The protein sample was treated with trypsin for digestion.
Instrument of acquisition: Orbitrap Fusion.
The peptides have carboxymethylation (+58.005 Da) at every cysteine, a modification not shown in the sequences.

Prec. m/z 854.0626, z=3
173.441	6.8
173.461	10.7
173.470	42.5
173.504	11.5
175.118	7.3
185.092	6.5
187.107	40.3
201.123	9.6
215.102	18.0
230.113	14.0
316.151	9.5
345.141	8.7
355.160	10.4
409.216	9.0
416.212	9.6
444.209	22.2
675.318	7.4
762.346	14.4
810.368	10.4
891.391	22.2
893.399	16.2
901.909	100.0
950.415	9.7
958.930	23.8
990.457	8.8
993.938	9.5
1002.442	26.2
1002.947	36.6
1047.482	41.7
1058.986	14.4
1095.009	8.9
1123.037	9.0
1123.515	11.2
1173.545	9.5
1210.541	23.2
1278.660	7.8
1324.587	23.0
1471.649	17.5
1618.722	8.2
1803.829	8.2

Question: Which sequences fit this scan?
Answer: DVTGALSNPSFFNYGVESHEAYR [0.99]

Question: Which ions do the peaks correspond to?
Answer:
y1+: 175.118
int. PS: 185.092
a2+: 187.107
int. VT: 201.123
b2+: 215.102
int. TGA: 230.113
b3+: 316.151
b4-H2O+: 355.160
y3+: 409.216
a5+: 416.212
b5+: 444.209
y5+: 675.318
y6+: 762.346
y7+: 891.391
y15-NH3++: 893.399
y15++: 901.909
y16-NH3++: 950.415
y16++: 958.930
y8+: 990.457
y17-NH3++: 993.938
y17++: 1002.442
b19-H2O++: 1002.947
y9+: 1047.482
y18++: 1058.986
y21++: 1173.545
y10+: 1210.541
y11+: 1324.587
y12+: 1471.649
y13+: 1618.722

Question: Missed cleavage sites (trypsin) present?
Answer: None.

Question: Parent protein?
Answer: Flavodoxin-like fold domain-containing protein (A0A8D0TTN3), residues 55 to 77 (shared; other genes: 9).